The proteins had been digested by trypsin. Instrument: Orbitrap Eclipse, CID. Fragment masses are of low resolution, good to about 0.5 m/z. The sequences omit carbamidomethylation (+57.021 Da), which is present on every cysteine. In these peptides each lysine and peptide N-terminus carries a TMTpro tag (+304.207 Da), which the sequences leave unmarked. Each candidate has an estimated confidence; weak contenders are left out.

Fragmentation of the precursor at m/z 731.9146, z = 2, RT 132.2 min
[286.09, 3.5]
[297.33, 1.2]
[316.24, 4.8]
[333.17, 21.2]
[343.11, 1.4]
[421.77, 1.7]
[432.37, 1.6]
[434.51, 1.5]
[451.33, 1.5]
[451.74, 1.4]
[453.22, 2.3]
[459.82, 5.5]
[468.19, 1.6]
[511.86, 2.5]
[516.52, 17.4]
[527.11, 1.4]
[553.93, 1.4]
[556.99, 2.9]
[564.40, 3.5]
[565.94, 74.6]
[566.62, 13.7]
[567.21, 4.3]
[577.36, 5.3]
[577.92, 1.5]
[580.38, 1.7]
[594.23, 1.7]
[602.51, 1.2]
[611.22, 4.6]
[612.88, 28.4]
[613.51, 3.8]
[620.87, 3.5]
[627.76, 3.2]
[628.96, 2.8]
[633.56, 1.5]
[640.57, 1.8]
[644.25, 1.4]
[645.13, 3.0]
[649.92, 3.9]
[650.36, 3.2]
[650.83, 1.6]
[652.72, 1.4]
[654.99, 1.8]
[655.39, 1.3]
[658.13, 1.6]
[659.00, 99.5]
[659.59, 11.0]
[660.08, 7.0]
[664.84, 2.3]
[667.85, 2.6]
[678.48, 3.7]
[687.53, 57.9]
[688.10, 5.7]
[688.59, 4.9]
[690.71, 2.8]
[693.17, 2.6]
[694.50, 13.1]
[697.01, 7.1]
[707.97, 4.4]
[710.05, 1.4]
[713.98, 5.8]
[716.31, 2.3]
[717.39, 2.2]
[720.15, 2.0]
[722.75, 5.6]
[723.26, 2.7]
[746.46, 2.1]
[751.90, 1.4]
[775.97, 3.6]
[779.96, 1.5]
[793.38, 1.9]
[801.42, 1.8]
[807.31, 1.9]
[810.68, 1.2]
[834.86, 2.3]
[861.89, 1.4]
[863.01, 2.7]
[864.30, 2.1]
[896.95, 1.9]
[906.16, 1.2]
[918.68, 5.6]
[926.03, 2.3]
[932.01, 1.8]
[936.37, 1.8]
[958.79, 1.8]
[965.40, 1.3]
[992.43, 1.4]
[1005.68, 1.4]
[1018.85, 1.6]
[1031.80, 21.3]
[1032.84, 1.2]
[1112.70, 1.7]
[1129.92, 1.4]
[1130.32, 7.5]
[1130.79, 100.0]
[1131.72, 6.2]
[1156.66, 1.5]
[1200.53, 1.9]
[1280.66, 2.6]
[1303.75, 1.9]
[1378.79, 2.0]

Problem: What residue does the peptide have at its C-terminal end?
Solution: Alanine, i.e. A.

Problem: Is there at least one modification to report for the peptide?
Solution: Modifications to report: none.

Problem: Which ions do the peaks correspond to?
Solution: y3 at 333.17, b4 at 746.46, b6 at 918.68, b7 at 1031.80, b7 isotope at 1032.84, b8 at 1130.79, b8 isotope at 1131.72

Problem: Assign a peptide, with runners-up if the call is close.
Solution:
* SIQLDGLVWGA, 0.99

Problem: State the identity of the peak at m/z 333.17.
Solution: It is y3 at m/z 333.17: the last 3 residues (WGA), charge 1+.

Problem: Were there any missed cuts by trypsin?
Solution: Zero missed sites.

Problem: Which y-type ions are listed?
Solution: y3.